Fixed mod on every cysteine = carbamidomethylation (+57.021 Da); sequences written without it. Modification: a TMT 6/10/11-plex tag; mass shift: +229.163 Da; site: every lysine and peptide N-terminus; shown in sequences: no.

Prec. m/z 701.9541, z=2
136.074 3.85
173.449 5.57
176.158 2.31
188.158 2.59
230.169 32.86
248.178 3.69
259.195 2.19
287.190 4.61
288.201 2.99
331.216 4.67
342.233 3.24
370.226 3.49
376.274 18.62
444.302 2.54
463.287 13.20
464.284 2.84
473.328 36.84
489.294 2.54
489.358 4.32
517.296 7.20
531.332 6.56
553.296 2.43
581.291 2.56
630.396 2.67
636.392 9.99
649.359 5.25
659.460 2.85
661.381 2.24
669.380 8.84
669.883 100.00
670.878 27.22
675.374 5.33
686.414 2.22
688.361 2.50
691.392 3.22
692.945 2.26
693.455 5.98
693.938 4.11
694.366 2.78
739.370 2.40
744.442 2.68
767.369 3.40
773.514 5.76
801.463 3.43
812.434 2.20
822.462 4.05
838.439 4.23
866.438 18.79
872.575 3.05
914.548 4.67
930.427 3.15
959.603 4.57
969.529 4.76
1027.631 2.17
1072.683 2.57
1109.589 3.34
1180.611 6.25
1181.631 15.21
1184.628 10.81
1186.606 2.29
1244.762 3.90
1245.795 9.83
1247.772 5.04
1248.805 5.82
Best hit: TLSVNGILK, almost certain
Calculated monoisotopic mass: 1401.8961 Da | Mass error: -1.7 ppm | Intensity explained: 22% | Backbone bonds with an ion: 8 of 8 | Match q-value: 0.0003 | Measured neutral mass: 1401.894 Da
Peaks accounted for:
* 376.274 = y1
* 489.358 = y2
* 659.460 = y4
* 773.514 = y5
* 872.575 = y6
* 959.603 = y7
* 1072.683 = y8
* 331.216 = b1
* 444.302 = b2
* 531.332 = b3
* 630.396 = b4
* 744.442 = b5
* 801.463 = b6
* 914.548 = b7
* 1027.631 = b8
* 692.945 = precursor-H2O^2
* 230.169 = intact tag
Probably mixed in: GM[Oxidation]FWYPK (2+, m/z 701.88): y2 473.328, b3 581.291, y3 636.392, b4 767.369, y4 822.462

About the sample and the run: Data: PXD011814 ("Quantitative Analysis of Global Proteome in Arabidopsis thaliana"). The sample material stems from Arabidopsis thaliana. Sample conditions: material: seedling. Protease for the digest: trypsin. Measured on Q Exactive (HCD).